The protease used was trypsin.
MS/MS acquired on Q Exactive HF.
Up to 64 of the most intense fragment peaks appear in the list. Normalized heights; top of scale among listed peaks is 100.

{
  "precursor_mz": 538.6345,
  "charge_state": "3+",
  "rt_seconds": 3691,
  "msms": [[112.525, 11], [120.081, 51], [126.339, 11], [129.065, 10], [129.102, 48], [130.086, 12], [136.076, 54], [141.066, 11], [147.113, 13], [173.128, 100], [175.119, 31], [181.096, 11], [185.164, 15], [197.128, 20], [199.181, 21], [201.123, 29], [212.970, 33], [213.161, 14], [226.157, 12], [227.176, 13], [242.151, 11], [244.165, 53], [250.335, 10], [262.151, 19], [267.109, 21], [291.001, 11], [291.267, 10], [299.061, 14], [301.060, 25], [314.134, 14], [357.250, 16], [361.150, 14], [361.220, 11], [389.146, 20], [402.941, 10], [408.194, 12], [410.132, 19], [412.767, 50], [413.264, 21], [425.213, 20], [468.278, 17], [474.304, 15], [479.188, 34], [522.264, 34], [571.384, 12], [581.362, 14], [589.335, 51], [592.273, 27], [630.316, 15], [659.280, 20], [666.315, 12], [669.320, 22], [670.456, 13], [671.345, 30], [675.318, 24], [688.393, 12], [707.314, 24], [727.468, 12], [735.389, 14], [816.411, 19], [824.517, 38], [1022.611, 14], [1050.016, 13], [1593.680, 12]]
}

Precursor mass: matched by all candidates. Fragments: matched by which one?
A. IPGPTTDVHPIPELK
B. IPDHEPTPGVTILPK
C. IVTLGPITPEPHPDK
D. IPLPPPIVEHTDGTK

Best fit: B
b and y ion matches: 1 for A, 11 for B, 3 for C and 1 for D.

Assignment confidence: 99%
What each peak is: y2 at 244.165, y8++ at 412.767, y1-H2O at 129.102, y8 at 824.517, int(PDHE) at 479.188, b10++ at 522.264, b5 at 592.273, y3 at 357.250, y10 at 1022.611, y6 at 670.456, y1 at 147.113, y2-H2O at 226.157, y5 at 571.384, y7 at 727.468, y1-NH3 at 130.086